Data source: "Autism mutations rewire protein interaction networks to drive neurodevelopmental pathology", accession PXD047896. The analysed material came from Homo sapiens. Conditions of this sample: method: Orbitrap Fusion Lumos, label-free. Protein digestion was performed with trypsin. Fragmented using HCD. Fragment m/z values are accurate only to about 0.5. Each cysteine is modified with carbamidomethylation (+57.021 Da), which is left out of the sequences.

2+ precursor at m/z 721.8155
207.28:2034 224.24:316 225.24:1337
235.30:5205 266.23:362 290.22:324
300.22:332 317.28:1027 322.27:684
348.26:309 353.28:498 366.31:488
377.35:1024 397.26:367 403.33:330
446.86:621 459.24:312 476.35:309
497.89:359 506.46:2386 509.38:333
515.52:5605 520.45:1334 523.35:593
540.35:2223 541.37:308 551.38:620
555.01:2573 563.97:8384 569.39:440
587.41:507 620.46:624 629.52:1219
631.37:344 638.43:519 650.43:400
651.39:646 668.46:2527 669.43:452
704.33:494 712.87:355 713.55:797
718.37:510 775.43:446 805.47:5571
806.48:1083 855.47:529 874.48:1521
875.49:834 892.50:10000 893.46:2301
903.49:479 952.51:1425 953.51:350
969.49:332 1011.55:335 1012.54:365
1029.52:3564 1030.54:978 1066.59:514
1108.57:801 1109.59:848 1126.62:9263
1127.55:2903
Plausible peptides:
1) GQMPHSHQYSDR: 99%
Molecular formula: C59H87N21O20S; Monoisotopic mass: 1441.6157 Da; Mass error: +0.5 ppm; Explained intensity: 77%; Cleavages seen: 9 of 11; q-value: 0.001; Protein match: Dual specificity tyrosine-phosphorylation-regulated kinase 1A (DYRK1A, Q13627); Residues whose order the peaks leave open: G1-Q2, D11-R12
Peak assignments: y2 (290.22), y3 (377.35), y4 (540.35), y5 (668.46), y6 (805.47), y6^2 (403.33), y7 (892.50), y7^2 (446.86), y8 (1029.52), y8^2 (515.52), y9 (1126.62), y9^2 (563.97), y10^2 (629.52), b3 (317.28), b5 (551.38), b6 (638.43), b7 (775.43), b8 (903.49), b9 (1066.59), y5-H2O (650.43), y5-NH3 (651.39), y7-H2O (874.48), y8-H2O (1011.55), y8-NH3 (1012.54), y8-H2O^2 (506.46), y9-H2O (1108.57), y9-NH3 (1109.59), y9-H2O^2 (555.01), b3-NH3 (300.22), b4-NH3 (397.26), precursor-H2O^2 (712.87), y4 M+1 (541.37), y5 M+1 (669.43), y6 M+1 (806.48), y7 M+1 (893.46), y8 M+1 (1030.54), y9 M+1 (1127.55)